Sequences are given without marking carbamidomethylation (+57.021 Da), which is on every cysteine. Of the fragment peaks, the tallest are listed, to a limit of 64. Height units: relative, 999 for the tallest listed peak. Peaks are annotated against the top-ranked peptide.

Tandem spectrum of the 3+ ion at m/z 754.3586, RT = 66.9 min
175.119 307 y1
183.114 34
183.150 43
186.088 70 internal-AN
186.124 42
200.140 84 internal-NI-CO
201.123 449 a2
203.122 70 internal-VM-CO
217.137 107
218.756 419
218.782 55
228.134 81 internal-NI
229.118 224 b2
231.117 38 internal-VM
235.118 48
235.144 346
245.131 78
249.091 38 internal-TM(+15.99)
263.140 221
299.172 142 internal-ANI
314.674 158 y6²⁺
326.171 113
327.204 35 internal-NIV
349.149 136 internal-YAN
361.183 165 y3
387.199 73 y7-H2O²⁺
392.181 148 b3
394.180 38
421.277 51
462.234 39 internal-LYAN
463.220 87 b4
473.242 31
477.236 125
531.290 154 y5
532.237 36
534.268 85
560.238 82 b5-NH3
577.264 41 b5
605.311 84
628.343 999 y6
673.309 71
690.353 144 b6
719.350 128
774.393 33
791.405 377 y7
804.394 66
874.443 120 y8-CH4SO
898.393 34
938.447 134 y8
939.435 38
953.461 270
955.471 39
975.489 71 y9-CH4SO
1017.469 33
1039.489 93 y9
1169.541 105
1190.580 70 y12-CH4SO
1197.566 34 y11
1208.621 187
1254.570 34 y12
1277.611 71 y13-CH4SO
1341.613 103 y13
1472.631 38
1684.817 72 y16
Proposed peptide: DLYANIVMSGGTTM(+15.99)YPGIADR
Reliability: firm
Modified residues: oxidation on M14; Molecular formula: C97H153N25O33S2; Theoretical neutral mass: 2260.0504 Da; Intensity explained: 62%; Bond coverage: 15 of 20; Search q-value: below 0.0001

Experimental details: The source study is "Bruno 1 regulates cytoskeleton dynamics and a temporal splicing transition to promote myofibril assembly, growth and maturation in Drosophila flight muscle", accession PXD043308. Sample from Drosophila melanogaster. Sample conditions: material: flight muscle. The proteins were cleaved with trypsin. Note that the data were acquired on Q Exactive HF with HCD fragmentation.